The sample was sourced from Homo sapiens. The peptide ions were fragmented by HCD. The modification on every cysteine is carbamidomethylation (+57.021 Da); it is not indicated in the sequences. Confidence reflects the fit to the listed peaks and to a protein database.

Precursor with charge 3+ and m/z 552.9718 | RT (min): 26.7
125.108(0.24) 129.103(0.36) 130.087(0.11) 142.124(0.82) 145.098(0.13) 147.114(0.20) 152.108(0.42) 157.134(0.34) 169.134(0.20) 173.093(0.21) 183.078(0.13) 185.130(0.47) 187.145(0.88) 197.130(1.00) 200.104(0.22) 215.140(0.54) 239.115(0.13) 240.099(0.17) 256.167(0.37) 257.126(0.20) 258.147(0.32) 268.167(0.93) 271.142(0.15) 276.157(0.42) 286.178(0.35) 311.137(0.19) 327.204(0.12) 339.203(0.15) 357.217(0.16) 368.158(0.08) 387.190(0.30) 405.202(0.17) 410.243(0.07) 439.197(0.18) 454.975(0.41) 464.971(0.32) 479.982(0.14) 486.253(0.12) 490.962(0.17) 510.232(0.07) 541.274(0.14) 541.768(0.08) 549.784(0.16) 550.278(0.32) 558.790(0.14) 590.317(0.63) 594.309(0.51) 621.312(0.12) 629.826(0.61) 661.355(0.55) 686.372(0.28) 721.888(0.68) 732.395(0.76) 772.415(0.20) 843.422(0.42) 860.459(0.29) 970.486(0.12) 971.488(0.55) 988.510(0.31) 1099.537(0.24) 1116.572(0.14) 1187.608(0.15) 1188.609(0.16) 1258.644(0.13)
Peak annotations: 147.114 (y1 +K), 276.157 (y2 +E), 405.202 (y3 +E), 590.317 (y5 +GK), 661.355 (y6 +A), 732.395 (y7 +A), 860.459 (y8 +Q), 988.510 (y9 +Q), 1116.572 (y10 +Q), 558.790 (y10²⁺), 1187.608 (y11 +A), 594.309 (y11²⁺), 1258.644 (y12 +A), 629.826 (y12²⁺), 686.372 (y13²⁺ +L), 721.888 (y14²⁺ +A), 772.415 (y15²⁺ +T), 215.140 (b2 +LT), 286.178 (b3 +A), 129.103 (y1-H2O), 130.087 (y1-NH3), 258.147 (y2-H2O), 387.190 (y3-H2O), 843.422 (y8-NH3), 971.488 (y9-NH3), 1099.537 (y10-NH3), 549.784 (y10-H2O²⁺), 550.278 (y10-NH3²⁺), 621.312 (y12-NH3²⁺), 197.130 (b2-H2O), 268.167 (b3-H2O), 187.145 (a2), 145.098 (int. TA-CO), 157.134 (int. AL-CO), 173.093 (int. TA), 185.130 (int. AL), 200.104 (int. AQ), 256.167 (int. ALA), 257.126 (int. QQ), 271.142 (int. AAQ), 327.204 (int. ALAA), 357.217 (int. TALA), 1188.609 (y11+i)
Candidate: LTALAAQQQAAGKEEK
Match confidence: confident, 99%
Molecular formula: C70H121N21O25 | Theoretical neutral mass: 1655.8842 Da | Share of listed intensity explained: 78% | Bonds covered: 14 of 15 | Source protein: Synapse-associated protein 1 (SYAP1, Q96A49) | Position in protein: 215-230 | Residues whose order the peaks leave open: G12-K13